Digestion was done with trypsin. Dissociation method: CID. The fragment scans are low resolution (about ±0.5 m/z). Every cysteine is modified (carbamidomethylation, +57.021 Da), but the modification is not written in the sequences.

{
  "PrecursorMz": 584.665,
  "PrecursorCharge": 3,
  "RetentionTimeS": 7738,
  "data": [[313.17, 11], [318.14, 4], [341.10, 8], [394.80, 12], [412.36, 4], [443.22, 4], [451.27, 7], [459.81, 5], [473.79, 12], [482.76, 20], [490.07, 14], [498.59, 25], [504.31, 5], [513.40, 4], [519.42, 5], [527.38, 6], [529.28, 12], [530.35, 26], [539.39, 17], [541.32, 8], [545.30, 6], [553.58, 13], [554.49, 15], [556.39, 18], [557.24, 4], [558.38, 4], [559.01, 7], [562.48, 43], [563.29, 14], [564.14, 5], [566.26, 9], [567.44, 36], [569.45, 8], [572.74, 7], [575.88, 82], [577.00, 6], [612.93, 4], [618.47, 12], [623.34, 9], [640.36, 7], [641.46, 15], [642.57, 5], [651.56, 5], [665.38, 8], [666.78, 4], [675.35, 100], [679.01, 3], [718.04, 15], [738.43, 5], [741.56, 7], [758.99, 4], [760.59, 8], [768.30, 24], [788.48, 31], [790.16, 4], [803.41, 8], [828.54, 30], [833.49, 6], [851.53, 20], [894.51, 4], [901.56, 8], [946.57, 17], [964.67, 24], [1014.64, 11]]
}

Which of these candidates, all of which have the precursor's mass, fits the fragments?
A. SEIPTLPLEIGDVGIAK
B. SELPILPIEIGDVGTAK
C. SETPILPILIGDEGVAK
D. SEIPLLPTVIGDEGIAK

C, i.e. SETPILPILIGDEGVAK. Matched b and y ions: 9 for A, 2 for B, 16 for C and 4 for D.

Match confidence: 0.99
Ion assignments:
318.14: b3
394.80: y8 2+
451.27: y9 2+
482.76: b9 2+
530.35: b10-H2O 2+
539.39: b10 2+
556.39: y11 2+
612.93: y12 2+
618.47: y6
623.34: b6-H2O
641.46: b6
642.57: b6 isotope
675.35: y7
718.04: y14 2+
738.43: b7
768.30: b15 2+ or y15 2+
788.48: y8
851.53: b8
901.56: y9
964.67: b9
1014.64: y10